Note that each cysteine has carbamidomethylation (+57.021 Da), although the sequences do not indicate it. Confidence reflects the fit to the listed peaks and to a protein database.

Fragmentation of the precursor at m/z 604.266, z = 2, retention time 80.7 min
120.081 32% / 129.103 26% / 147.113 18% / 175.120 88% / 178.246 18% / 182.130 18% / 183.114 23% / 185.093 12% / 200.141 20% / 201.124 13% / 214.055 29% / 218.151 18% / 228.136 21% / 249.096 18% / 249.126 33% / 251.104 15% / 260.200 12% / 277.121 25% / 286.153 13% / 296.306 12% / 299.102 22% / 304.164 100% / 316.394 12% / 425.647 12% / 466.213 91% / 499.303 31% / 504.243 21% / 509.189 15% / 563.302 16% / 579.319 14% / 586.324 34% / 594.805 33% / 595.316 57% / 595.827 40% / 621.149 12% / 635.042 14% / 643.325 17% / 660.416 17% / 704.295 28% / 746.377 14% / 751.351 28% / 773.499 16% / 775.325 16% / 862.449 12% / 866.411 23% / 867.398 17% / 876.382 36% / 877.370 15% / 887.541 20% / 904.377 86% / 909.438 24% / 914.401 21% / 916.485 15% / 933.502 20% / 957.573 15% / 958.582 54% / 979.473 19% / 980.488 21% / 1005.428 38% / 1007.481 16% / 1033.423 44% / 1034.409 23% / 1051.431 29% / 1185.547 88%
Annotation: 175.120 (y1 +R); 304.164 (y2 +E); 504.243 (y4 +AE); 746.377 (y6 +IE); 909.438 (y7 +Y); 299.102 (b2 +FE[Cation:Na]); 704.295 (b5 +YIE); 775.325 (b6 +A); 904.377 (b7 +E); 1033.423 (b8 +E); 286.153 (y2-H2O); 876.382 (a7); 1005.428 (a8); 120.081 (imm. F)
Sequence: FEYIEAEER + a sodium ion in place of a proton (+21.982 Da) (site open) (90%)

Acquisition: Species of origin: Caenorhabditis elegans. Sample conditions: material: whole body; genotype: wild type; treatment: Pseudomonas lurida MYb11; time: 12 h post L4 (young adult); medium: peptone-free medium plates. Digestion enzyme: trypsin. Spectra were recorded on Orbitrap Fusion Lumos using HCD fragmentation.